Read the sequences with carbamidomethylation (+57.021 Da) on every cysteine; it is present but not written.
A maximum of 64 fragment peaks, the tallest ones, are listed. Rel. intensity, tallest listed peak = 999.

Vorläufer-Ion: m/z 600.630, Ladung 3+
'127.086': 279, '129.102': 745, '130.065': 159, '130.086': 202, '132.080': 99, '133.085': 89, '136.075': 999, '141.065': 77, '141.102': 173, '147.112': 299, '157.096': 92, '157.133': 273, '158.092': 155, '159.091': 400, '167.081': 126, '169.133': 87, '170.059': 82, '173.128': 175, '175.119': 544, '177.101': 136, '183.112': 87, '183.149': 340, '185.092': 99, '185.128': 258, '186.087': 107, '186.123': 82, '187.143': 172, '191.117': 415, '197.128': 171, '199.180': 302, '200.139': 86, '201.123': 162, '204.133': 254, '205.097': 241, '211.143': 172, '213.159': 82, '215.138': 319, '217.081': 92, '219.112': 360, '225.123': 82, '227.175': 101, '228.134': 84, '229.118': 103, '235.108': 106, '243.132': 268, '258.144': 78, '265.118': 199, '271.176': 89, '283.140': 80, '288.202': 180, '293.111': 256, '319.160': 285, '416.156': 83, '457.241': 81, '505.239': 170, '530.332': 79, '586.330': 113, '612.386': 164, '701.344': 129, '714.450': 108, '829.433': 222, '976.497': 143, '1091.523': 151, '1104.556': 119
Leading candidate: FGVYEIDFGWGRPEK
Posterior probability: 90%
Alternatives: none
Modified residues: none
Elemental formula: C86H118N20O23
Explained intensity: 30%
Precursor neutral mass: 1798.868 Da
Peak assignments: 147.112 y1 | 586.330 y5 | 829.433 y7 | 976.497 y8 | 1091.523 y9 | 205.097 b2 | 129.102 y1-H2O | 130.086 y1-NH3 | 258.144 y2-H2O | 177.101 a2 | 136.075 immonium Y | 159.091 immonium W

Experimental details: Protease used: trypsin. MS/MS fragmentation: HCD.